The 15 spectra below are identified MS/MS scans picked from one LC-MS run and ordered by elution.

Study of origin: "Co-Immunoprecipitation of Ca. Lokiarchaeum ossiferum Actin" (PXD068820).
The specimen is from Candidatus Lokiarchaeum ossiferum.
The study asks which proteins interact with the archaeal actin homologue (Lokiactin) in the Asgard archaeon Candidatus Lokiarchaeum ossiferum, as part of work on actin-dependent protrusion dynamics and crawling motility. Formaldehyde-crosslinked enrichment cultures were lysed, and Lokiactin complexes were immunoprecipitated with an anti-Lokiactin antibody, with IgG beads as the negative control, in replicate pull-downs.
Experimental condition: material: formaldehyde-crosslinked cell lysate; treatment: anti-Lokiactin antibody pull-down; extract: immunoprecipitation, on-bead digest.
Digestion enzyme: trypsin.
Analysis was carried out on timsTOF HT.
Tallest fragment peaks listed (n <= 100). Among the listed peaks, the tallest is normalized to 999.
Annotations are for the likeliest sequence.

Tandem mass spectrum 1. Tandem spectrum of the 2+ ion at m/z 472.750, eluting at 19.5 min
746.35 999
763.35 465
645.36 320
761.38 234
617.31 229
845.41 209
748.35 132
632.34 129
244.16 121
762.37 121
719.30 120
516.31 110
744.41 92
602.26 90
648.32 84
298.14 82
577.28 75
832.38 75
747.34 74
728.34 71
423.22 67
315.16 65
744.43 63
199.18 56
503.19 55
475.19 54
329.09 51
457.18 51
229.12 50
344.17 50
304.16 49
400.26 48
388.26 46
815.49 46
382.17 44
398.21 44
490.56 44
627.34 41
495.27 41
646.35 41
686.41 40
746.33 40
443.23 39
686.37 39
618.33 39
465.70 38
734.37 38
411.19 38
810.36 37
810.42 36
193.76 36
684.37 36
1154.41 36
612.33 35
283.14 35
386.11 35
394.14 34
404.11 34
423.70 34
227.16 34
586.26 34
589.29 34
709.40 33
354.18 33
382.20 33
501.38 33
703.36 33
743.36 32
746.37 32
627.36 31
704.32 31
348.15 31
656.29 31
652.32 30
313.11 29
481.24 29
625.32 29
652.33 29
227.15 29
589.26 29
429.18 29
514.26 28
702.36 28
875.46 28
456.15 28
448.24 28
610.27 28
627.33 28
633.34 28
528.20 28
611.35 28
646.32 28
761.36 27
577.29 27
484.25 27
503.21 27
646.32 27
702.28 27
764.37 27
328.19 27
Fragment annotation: 244.16 [y2 +PK]; 400.26 [y4 +GV]; 617.31 [y6 +GC[+57.0215]]; 746.35 [y7 +E]; 845.41 [y8 +V]; 423.22 [y8++]; 328.19 [b3 +VVE]; 602.26 [b6 +GC[+57.0215]G]; 728.34 [y7-H2O]
Proposed sequence: VVEGC[+57.0215]GVPK (very high)
From protein: Indolepyruvate oxidoreductase subunit IorA (NEF87_005012, A0ABY6I2C8)
Location: 516-524

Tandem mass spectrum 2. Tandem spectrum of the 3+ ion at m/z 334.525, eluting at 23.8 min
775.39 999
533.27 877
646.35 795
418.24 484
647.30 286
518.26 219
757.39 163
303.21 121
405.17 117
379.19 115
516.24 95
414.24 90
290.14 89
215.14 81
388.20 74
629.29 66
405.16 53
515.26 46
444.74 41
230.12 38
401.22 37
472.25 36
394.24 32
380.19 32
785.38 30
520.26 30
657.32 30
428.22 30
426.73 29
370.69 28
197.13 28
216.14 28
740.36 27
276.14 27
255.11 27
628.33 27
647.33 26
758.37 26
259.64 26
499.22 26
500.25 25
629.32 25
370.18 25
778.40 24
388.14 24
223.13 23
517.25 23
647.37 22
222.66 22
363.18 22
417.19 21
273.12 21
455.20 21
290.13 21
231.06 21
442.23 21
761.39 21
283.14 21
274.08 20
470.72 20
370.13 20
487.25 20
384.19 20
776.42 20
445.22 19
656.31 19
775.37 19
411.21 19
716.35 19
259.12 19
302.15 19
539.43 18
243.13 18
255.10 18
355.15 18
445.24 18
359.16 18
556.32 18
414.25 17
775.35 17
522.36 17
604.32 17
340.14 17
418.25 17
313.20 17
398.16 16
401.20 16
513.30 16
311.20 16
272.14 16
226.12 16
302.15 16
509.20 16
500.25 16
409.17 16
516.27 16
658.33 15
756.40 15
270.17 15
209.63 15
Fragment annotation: 303.21 [y2 +RK]; 418.24 [y3 +D]; 209.63 [y3++]; 533.27 [y4 +D]; 646.35 [y5 +I]; 775.39 [y6 +E]; 388.20 [y6++]; 444.74 [y7++ +I]; 401.22 [y3-NH3]; 515.26 [y4-H2O]; 516.24 [y4-NH3]; 629.32 [y5-NH3]; 757.39 [y6-H2O]; 758.37 [y6-NH3]; 379.19 [y6-H2O++]; 231.06 [int DD]; 243.13 [int IE]; 272.14 [int DR]; 500.25 [int IDDR]
Proposed sequence: IIEIDDRK (very high)
From protein: Gelsolin-like domain-containing protein (NEF87_004609, A0ABY6HXS0)
Location: 87-94

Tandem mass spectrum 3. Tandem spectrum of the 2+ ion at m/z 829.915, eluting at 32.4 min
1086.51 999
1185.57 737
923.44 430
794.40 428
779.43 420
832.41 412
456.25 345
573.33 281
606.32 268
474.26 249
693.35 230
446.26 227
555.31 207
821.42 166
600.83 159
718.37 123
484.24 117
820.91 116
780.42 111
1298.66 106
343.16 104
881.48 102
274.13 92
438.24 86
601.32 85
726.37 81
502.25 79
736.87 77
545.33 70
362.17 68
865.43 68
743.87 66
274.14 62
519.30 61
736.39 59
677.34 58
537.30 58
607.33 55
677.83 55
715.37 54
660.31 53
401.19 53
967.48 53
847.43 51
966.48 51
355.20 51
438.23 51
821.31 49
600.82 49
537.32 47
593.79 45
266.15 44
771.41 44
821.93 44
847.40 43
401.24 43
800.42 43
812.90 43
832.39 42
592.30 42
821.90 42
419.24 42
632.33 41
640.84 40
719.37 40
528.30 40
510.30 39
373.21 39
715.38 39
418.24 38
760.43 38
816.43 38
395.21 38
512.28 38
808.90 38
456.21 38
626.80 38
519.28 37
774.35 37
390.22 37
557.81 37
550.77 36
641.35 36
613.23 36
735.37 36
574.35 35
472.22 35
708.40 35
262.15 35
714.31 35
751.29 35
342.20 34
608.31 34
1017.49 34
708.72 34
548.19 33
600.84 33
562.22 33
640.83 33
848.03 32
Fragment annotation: 262.15 [y2 +SR]; 418.24 [y4 +GV]; 606.32 [y6 +ST]; 693.35 [y7 +S]; 794.40 [y8 +T]; 923.44 [y9 +E]; 1086.51 [y10 +Y]; 1185.57 [y11 +V]; 1298.66 [y12 +I]; 743.87 [y14++ +TS]; 274.14 [b3 +TAT]; 474.26 [b5 +SI]; 573.33 [b6 +V]; 736.39 [b7 +Y]; 865.43 [b8 +E]; 966.48 [b9 +T]; 640.83 [y12-H2O++]; 735.37 [y14-NH3++]; 343.16 [b4-H2O]; 456.25 [b5-H2O]; 555.31 [b6-H2O]; 718.37 [b7-H2O]; 847.43 [b8-H2O]; 446.26 [a5]; 545.33 [a6]; 708.40 [a7]; 820.91 [parent-H2O++]; 401.24 [int TSIV]; 821.42 [parent-H2O++ iso1]; 967.48 [b9 iso1]
Proposed sequence: TATSIVYETSSTGVSR (very high)
From protein: Ribophorin 1 superfamily protein (NEF87_004444, A0ABY6HXA6)
Location: 406-421

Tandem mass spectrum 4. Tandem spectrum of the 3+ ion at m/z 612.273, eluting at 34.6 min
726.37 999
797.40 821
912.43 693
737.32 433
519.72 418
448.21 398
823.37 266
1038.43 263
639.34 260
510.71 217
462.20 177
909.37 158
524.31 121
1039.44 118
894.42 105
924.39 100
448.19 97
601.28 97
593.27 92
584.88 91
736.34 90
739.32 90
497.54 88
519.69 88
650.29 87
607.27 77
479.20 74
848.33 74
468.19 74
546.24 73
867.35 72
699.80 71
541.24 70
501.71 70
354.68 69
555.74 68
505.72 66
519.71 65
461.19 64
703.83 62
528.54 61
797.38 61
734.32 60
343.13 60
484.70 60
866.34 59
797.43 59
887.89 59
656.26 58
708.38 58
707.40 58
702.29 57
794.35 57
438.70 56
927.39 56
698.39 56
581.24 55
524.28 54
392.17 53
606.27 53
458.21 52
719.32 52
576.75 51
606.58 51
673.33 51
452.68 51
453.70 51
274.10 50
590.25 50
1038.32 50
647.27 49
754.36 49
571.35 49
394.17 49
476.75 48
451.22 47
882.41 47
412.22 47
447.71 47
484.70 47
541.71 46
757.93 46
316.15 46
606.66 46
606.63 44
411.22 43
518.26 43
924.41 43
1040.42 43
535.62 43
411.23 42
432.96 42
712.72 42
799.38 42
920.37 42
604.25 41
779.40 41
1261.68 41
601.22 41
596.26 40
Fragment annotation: 411.22 [y3 +YTK]; 524.31 [y4 +L]; 639.34 [y5 +D]; 726.37 [y6 +S]; 797.40 [y7 +A]; 912.43 [y8 +D]; 593.27 [y10++ +SW]; 882.41 [y15++]; 650.29 [b6]; 737.32 [b7 +S]; 462.20 [b8++ +W]; 1038.43 [b9 +D]; 519.72 [b9++]; 656.26 [b12++ +ASD]; 354.68 [y6-H2O++]; 779.40 [y7-H2O]; 894.42 [y8-H2O]; 447.71 [y8-H2O++]; 448.21 [y8-NH3++]; 541.24 [y9-NH3++]; 510.71 [b9-H2O++]; 546.24 [b10-H2O++]; 647.27 [b12-H2O++]; 606.27 [parent-H2O+++]
Proposed sequence: ATQHPDSWDASDLYTK (very high)
From protein: glycogen phosphorylase (NEF87_001504, A0ABY6HNY2)
Location: 496-511

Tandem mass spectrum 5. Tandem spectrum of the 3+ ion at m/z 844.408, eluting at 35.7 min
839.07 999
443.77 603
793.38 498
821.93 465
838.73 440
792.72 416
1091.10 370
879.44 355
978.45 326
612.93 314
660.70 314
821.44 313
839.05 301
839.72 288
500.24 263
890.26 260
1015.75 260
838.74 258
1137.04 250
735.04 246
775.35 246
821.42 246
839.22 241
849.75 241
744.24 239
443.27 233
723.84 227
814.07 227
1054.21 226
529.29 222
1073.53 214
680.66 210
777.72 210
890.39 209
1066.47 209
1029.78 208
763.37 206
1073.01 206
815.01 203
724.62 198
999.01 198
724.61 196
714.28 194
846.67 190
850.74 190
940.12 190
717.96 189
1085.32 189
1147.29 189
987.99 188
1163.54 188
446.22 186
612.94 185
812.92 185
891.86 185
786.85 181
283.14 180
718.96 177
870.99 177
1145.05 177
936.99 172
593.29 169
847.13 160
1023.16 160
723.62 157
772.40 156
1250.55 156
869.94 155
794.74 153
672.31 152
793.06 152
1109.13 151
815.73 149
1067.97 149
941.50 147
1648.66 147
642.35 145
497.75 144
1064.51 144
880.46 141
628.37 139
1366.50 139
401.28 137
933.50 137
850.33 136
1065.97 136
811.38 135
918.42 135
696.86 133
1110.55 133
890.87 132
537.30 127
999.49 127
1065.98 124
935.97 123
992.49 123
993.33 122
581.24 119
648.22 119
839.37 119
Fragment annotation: 401.28 [y3 +IIR]; 443.27 [y7++]; 529.29 [y9++ +GD]; 642.35 [y11++ +PE]; 821.42 [y14++ +VVC[+57.0215]]; 992.49 [y17++ +NID]; 775.35 [b8]; 1065.97 [b20++]; 763.37 [y13-NH3++]; 812.92 [y14-NH3++]; 869.94 [y15-H2O++]; 283.14 [b4-H2O]; 838.73 [parent-NH3+++]; 821.93 [y14++ iso1]; 839.07 [parent-NH3+++ iso1]; 1066.47 [b20++ iso1]
Proposed sequence: GVSGSC[+57.0215]NIDVVC[+57.0215]PEGDGRRDIIR (high)
From protein: Protease 1 (P15636)
Location: 206-228

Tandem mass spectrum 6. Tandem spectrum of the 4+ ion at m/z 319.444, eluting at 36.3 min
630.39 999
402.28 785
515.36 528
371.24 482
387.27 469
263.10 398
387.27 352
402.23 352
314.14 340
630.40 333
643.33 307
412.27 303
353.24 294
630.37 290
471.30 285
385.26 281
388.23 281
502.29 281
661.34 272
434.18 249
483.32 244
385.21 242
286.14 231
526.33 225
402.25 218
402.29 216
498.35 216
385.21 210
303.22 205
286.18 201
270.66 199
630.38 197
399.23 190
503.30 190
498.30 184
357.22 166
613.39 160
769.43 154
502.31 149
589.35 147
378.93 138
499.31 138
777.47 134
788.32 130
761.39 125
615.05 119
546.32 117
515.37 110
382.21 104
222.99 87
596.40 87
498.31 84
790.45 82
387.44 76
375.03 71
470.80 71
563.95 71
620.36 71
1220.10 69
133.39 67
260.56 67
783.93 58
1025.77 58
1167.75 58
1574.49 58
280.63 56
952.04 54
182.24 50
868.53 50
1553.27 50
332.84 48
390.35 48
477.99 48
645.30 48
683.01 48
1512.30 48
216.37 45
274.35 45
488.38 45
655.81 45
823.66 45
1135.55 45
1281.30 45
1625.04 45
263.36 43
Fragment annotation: 303.22 [y2 +RK]; 402.28 [y3 +V]; 515.36 [y4 +I]; 630.39 [y5 +D]; 777.47 [y6 +F]; 385.21 [b3 +VRE]; 498.31 [b4 +I]; 286.18 [y2-NH3]; 385.26 [y3-NH3]; 498.35 [y4-NH3]; 357.22 [a3]
Proposed sequence: VREIFDIVRK (very high)
From protein: Acetate--CoA ligase [ADP-forming] I (NEF87_001703, A0ABY6HPG9)
Location: 477-486

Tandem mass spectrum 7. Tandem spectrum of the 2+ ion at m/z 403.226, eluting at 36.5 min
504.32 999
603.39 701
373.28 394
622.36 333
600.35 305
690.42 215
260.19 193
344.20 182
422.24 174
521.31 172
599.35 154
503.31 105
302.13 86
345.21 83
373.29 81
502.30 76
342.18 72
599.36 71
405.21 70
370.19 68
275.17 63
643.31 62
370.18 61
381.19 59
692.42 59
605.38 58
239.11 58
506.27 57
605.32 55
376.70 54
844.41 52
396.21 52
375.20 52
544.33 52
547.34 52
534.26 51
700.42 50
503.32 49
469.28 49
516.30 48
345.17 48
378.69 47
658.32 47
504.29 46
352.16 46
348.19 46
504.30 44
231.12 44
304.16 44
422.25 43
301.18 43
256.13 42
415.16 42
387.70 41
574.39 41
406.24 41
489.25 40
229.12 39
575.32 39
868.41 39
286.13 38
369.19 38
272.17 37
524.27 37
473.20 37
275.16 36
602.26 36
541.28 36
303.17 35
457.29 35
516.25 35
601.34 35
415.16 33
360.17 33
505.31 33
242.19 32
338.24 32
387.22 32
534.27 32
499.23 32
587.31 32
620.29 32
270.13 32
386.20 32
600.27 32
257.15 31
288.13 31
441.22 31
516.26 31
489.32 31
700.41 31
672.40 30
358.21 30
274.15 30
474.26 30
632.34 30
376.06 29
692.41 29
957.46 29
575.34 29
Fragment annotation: 260.19 [y2 +LK]; 373.28 [y3 +L]; 504.32 [y4 +M]; 603.39 [y5 +V]; 690.42 [y6 +S]; 302.13 [b3 +DSV]; 672.40 [y6-H2O]; 415.16 [b4-H2O]; 344.20 [int VML]
Proposed sequence: DSVMLLK (high)
From protein: CARDB domain-containing protein (NEF87_002898, A0ABY6HSX6)
Location: 279-285

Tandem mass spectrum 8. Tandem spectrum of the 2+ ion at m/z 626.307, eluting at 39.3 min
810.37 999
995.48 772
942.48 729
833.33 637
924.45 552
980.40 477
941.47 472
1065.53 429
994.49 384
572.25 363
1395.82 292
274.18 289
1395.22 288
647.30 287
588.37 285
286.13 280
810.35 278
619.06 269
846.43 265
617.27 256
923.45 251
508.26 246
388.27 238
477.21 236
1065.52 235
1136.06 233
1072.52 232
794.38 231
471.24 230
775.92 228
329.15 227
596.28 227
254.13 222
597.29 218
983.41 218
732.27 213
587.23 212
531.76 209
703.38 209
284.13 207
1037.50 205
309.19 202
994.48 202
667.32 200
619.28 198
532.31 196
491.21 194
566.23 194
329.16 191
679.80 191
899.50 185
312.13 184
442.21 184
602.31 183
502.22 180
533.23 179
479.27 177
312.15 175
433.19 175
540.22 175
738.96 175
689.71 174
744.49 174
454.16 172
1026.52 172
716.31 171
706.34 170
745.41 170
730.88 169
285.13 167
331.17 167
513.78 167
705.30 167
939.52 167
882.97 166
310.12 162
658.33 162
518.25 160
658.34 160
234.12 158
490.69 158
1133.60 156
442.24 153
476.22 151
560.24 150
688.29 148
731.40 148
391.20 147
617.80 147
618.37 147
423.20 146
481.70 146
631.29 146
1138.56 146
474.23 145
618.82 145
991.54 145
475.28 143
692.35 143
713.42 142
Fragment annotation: 518.25 [y4]; 647.30 [y5 +E]; 810.37 [y6 +Y]; 923.45 [y7 +I]; 994.48 [y8 +A]; 1065.52 [y9 +A]; 329.16 [b3 +WAA]; 442.24 [b4 +I]; 617.80 [parent-NH3++]
Proposed sequence: WAAIYEEDVR (high)
From protein: CpXC domain-containing protein (NEF87_001368, A0ABY6HNJ2)
Location: 220-229

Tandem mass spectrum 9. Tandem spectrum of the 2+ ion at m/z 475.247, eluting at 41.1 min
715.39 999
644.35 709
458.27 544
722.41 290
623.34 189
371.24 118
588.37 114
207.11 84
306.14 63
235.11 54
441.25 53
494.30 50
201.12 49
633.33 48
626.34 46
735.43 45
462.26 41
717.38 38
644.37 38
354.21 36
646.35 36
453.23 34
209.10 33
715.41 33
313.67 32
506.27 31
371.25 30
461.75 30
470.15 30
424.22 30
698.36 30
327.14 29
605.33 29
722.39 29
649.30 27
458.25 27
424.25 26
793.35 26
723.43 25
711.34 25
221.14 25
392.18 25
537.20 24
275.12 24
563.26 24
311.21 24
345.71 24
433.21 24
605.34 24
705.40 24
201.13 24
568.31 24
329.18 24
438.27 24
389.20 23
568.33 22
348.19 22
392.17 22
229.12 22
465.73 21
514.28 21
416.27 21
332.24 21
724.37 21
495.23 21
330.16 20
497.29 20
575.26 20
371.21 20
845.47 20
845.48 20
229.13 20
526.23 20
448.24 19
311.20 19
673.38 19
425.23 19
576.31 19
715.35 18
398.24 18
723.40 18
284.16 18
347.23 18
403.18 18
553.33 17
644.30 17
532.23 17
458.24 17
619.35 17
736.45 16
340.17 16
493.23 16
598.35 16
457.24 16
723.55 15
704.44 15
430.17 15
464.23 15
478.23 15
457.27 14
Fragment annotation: 371.24 [y3 +PVR]; 458.27 [y4 +S]; 644.35 [y5 +W]; 715.39 [y6 +A]; 235.11 [b2 +SF]; 306.14 [b3 +A]; 441.25 [y4-NH3]; 626.34 [y5-H2O]; 698.36 [y6-NH3]; 207.11 [a2]; 284.16 [int SPV]
Proposed sequence: SFAWSPVR (very high)
From protein: Archaeal histone A (NEF87_000915, A0ABY6HML1)
Location: 7-14

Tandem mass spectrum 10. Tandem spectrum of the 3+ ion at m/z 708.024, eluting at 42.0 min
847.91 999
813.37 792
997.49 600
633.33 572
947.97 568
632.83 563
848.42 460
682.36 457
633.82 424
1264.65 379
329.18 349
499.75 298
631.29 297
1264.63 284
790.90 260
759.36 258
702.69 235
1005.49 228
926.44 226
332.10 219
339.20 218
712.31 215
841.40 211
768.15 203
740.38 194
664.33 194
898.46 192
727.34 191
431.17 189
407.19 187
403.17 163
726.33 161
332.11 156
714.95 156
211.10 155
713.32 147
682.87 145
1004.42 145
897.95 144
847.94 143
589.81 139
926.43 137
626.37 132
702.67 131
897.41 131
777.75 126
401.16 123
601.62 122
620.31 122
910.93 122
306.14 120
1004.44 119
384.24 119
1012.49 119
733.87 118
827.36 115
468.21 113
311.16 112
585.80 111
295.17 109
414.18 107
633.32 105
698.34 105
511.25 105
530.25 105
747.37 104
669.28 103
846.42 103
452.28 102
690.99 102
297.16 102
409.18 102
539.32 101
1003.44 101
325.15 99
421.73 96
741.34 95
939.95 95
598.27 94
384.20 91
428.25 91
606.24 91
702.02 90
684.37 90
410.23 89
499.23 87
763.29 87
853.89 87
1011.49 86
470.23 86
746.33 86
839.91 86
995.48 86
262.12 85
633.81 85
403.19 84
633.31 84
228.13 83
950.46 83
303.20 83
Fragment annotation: 598.27 [y5]; 726.33 [y7 +GA]; 813.37 [y8 +S]; 407.19 [y8++]; 926.44 [y9 +L]; 997.49 [y10 +A]; 1264.65 [y13 +PGI]; 632.83 [y13++]; 682.36 [y14++ +V]; 847.91 [y17++ +DTD]; 947.97 [y19++ +TV]; 329.18 [b3 +LNT]; 428.25 [b4 +V]; 759.36 [b7 +DTD]; 1012.49 [b10 +VPG]; 939.95 [b19++]; 211.10 [b2-NH3]; 410.23 [b4-H2O]; 741.34 [b7-H2O]; 841.40 [b8-NH3]; 995.48 [b10-NH3]; 702.02 [parent-H2O+++]; 332.11 [int DTD]; 339.20 [int PGIA]; 452.28 [int PGIAL]; 539.32 [int PGIALS]; 633.33 [y13++ iso1]
Proposed sequence: LNTVDTDVPGIALSGAC[+57.0215]HGPK (very high)
From protein: CoB--CoM heterodisulfide reductase iron-sulfur subunit A (NEF87_004621, A0ABY6HYB2)
Location: 322-342

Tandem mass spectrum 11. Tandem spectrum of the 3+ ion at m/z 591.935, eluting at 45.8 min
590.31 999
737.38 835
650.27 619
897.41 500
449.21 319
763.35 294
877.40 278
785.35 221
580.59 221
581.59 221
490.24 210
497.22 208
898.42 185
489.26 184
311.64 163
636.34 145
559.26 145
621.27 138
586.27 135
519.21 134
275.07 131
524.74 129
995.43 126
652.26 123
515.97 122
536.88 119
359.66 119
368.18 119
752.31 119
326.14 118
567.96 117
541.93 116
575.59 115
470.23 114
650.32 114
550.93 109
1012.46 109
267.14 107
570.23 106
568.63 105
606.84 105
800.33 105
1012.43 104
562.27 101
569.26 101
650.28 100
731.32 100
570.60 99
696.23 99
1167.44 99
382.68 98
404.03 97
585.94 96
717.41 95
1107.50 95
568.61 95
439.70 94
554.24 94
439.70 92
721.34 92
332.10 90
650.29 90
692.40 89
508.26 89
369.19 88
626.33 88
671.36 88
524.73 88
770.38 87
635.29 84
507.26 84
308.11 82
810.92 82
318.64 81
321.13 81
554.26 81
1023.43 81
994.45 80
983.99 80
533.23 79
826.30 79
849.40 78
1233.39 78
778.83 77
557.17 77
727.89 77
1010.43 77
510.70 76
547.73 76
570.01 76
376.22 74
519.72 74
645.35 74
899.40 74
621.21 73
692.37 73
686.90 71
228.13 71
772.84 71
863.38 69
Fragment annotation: 489.26 [y4]; 590.31 [y5 +T]; 737.38 [y6 +F]; 369.19 [y6++]; 897.41 [y7 +C[+57.0215]]; 449.21 [y7++]; 490.24 [b4]; 650.27 [b5 +C[+57.0215]]; 763.35 [b6 +L]; 877.40 [b7 +N]; 519.21 [b8++ +C[+57.0215]]; 497.22 [y8-H2O++]; 1107.50 [y9-NH3]; 554.26 [y9-NH3++]; 510.70 [b8-NH3++]; 849.40 [a7]; 585.94 [parent-H2O+++]; 586.27 [parent-NH3+++]
Proposed sequence: GREFC[+57.0215]LNC[+57.0215]FTNDLK (very high)
From protein: PCI domain-containing protein (NEF87_003698, A0ABY6HV68)
Location: 33-46

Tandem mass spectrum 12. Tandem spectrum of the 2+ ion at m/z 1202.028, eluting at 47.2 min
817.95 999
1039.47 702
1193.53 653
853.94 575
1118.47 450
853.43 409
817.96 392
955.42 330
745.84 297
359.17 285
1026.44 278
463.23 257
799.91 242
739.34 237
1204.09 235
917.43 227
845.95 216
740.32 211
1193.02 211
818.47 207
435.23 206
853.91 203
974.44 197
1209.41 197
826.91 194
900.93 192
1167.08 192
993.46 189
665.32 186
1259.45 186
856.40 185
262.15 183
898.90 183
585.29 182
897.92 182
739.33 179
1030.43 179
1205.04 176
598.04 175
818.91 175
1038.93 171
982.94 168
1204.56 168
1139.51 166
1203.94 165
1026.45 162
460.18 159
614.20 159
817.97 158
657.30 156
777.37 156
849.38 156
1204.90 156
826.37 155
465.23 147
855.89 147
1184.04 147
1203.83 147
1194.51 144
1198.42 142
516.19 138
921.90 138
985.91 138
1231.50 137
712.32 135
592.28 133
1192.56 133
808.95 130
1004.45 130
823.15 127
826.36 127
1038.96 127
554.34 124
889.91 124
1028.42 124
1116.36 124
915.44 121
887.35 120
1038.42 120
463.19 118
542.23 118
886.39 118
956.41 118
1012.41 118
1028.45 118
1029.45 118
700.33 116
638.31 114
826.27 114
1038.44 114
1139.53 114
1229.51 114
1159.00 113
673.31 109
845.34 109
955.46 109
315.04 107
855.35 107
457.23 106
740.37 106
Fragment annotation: 262.15 [y2 +SR]; 463.23 [y4 +SN]; 592.28 [y5 +E]; 739.34 [y6 +F]; 826.37 [y7 +S]; 955.42 [y8 +E]; 1026.45 [y9 +A]; 1139.53 [y10 +L]; 1038.44 [y18++]; 457.23 [b4]; 585.29 [b5 +Q]; 1030.43 [b9]; 359.17 [y3-NH3]; 1029.45 [y18-H2O++]; 1012.41 [b9-H2O]; 1193.02 [parent-H2O++]; 1193.53 [parent-NH3++]
Proposed sequence: EVVEQNSEDSFLAESFESNSR (very high)
From protein: OB domain-containing protein (NEF87_002662, A0ABY6HU33)
Location: 61-81

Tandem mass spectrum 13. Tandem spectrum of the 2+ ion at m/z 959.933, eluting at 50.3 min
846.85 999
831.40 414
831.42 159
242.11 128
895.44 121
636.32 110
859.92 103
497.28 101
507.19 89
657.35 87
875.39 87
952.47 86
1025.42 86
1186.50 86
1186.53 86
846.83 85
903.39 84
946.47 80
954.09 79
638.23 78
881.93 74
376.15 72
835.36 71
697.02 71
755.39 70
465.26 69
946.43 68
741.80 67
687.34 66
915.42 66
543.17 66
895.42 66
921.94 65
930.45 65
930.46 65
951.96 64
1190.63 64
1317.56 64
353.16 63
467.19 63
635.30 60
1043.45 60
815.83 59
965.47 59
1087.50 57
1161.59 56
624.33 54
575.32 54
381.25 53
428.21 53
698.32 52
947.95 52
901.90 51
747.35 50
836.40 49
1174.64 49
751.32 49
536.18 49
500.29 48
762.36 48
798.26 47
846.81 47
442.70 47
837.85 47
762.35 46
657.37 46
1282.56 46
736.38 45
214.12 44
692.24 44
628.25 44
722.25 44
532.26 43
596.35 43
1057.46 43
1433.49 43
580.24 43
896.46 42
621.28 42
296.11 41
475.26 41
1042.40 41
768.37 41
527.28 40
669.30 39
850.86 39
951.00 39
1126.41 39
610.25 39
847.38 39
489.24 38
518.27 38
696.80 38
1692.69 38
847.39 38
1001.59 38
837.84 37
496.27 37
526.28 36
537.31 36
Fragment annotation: 895.44 [y8]; 1186.50 [y10 +MC[+57.0215]]; 1317.56 [y11 +M]; 1692.69 [y14 +PDY]; 846.85 [y14++]; 903.39 [y15++ +L]; 837.84 [y14-H2O++]
Proposed sequence: ILPDYMMC[+57.0215]PYC[+57.0215]GTGLK (high)
From protein: DZANK-type domain-containing protein (NEF87_003544, A0ABY6HUS9)
Location: 222-237

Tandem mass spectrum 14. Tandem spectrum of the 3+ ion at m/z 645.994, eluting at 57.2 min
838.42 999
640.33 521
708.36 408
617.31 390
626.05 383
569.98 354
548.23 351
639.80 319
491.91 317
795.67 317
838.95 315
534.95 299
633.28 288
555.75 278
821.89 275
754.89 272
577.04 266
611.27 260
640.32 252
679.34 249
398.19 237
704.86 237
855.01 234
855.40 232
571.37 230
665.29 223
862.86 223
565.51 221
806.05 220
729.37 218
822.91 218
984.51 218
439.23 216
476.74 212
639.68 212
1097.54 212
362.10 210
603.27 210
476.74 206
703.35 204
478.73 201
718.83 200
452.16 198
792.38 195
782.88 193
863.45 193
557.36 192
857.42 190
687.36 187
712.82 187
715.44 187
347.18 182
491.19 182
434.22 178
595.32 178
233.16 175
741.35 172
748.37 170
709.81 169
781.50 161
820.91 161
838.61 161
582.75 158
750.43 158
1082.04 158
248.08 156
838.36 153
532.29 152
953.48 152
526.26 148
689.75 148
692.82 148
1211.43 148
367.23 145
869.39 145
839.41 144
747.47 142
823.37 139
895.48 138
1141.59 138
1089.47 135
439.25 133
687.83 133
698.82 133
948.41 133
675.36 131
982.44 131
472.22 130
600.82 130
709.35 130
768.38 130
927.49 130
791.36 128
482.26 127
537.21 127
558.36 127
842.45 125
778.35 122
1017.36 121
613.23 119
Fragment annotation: 708.36 [y6]; 476.74 [y8++ +PF]; 687.83 [y12++]; 838.42 [y15++ +TSI]; 927.49 [b8]; 984.51 [b9 +G]; 679.34 [b12++ +PFE]; 532.29 [b10-H2O++]; 233.16 [a2]; 640.32 [parent-NH3+++]
Proposed sequence: FITSIHDLGPFEADFVK (high)
From protein: D-inositol-3-phosphate glycosyltransferase (NEF87_004240, A0ABY6HWR9)
Location: 105-121

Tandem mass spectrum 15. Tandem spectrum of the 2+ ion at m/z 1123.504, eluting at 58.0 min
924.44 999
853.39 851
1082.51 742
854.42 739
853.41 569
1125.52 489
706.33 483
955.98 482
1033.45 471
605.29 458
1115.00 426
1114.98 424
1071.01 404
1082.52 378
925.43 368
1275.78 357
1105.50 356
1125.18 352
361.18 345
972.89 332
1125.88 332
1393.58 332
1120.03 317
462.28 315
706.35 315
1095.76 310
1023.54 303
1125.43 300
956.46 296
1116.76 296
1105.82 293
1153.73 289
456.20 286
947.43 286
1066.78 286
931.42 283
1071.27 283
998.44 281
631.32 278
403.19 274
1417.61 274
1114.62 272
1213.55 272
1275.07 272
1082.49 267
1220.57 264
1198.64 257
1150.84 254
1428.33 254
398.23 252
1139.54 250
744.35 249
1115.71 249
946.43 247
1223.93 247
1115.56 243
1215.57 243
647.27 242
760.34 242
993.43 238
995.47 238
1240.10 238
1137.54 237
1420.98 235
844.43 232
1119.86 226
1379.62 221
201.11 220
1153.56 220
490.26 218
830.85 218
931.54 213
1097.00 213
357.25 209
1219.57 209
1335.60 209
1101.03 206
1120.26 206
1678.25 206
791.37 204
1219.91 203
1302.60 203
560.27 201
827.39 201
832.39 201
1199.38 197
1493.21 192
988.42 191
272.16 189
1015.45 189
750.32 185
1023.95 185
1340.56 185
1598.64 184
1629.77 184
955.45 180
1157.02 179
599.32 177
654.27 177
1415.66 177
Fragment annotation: 490.26 [y4]; 605.29 [y5 +D]; 706.33 [y6 +T]; 853.41 [y7 +F]; 924.44 [y8 +A]; 995.47 [y9 +A]; 1082.51 [y10 +S]; 1213.55 [y11 +M]; 272.16 [b3 +SIA]; 631.32 [b6 +IMD]; 760.34 [b7 +E]; 946.43 [b9 +AD]; 1033.45 [b10 +S]; 1393.58 [b14]; 1598.64 [y15-NH3]; 1015.45 [b10-H2O]; 1114.98 [parent-NH3++]; 947.43 [b9 iso1]
Proposed sequence: SIAIMDEADSMSAAFTDESVR (very high)
From protein: dolichyl-phosphooligosaccharide-protein glycotransferase (NEF87_003538, A0ABY6HV96)
Location: 1080-1100